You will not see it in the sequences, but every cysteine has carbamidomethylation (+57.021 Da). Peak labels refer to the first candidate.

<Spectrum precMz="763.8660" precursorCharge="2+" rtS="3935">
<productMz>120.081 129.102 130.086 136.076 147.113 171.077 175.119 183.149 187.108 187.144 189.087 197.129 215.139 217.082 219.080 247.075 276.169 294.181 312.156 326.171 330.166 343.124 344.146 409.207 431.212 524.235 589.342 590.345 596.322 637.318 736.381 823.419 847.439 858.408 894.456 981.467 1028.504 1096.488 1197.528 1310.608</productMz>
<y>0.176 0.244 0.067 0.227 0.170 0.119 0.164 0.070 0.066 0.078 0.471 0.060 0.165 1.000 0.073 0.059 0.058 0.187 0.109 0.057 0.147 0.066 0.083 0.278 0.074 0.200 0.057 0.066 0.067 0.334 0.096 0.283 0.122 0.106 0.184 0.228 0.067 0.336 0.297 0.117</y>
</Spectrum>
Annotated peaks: {"147.113": "y1", "294.181": "y2", "409.207": "y3", "524.235": "y4", "637.318": "y5", "736.381": "y6", "823.419": "y7", "894.456": "y8", "217.082": "b2", "330.166": "b3", "431.212": "b4", "129.102": "y1-H2O", "130.086": "y1-NH3", "276.169": "y2-H2O", "312.156": "b3-H2O", "189.087": "a2", "187.108": "int. SV", "187.144": "int. LT-CO", "197.129": "int. LT-H2O", "215.139": "int. LT", "344.146": "int. LDN(+0.98)", "120.081": "F immonium"}
Potential peptides:
1) SELTDSASVLDN(+0.98)FK | 99%
Mods: deamidation on N12; Theoretical neutral mass: 1525.7148 Da; Precursor mass error: +1.7 ppm; Bonds covered: 11 of 13; Taxon: Homo sapiens; Precursor neutral mass: 1525.717 Da; Order not shown by the fragments: S1-E2, D5-S6

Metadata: Source species: Homo sapiens. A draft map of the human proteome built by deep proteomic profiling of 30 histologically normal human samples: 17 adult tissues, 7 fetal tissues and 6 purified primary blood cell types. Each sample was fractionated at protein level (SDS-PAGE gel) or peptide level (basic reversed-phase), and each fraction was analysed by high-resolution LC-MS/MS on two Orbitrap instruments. Experimental condition: clinical group: histologically normal; time: adult; material: CD8+ T cells; extract: basic reversed-phase peptide fractionation; method: basic reversed-phase fractionation, LTQ Orbitrap Elite; fraction: 03. Proteins were digested with trypsin. Fragmentation = HCD.